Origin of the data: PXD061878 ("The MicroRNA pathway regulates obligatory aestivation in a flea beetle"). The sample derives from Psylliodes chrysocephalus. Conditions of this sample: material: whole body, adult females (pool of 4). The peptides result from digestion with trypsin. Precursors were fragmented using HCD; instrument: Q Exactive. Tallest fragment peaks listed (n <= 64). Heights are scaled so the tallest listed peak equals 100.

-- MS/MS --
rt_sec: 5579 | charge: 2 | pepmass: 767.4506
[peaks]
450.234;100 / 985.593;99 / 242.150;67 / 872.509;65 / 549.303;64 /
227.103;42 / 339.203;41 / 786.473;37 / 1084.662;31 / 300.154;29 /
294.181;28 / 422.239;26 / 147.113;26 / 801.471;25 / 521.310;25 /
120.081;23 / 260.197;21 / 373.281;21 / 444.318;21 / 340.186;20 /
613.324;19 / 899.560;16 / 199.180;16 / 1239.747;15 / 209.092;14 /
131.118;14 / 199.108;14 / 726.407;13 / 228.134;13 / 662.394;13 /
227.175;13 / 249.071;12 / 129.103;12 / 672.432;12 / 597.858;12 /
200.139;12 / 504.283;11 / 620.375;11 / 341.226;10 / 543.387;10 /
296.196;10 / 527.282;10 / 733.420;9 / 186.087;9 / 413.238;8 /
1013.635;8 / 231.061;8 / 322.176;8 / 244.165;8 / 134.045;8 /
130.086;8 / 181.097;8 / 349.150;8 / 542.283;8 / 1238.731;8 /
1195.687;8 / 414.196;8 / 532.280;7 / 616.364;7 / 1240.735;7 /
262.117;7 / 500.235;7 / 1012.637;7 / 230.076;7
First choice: (pyro)-QPIQVLAEEVALLK
Conf.: secure, 99%
Modifications: cyclisation to pyroglutamate on the N-terminus
Formula: C71H120N16O21
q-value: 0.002
Protein match: Myosin light chain kinase, smooth muscle (PSYICH_LOCUS3362, A0A9P0G9M1)
Residues: 7378-7391
Measured neutral mass: 1532.887 Da
Order not fixed by the main ion series: Q1-P2
Fragment annotation: 147.113 = y1 | 260.197 = y2 | 373.281 = y3 | 444.318 = y4 | 543.387 = y5 | 672.432 = y6 | 801.471 = y7 | 872.509 = y8 | 985.593 = y9 | 1084.662 = y10 | 209.092 = b2 | 322.176 = b3 | 450.234 = b4 | 549.303 = b5 | 662.394 = b6 | 733.420 = b7 | 129.103 = y1-H2O | 130.086 = y1-NH3 | 1195.687 = y11-NH3 | 597.858 = y11-H2O++ | 532.280 = b5-NH3 | 181.097 = a2 | 294.181 = a3 | 422.239 = a4 | 521.310 = a5 | 199.180 = int LL-CO | 200.139 = int QV-CO | 227.175 = int LL | 228.134 = int QV | 242.150 = int IQ | 300.154 = int EVA | 339.203 = int PIQ | 413.238 = int VLAE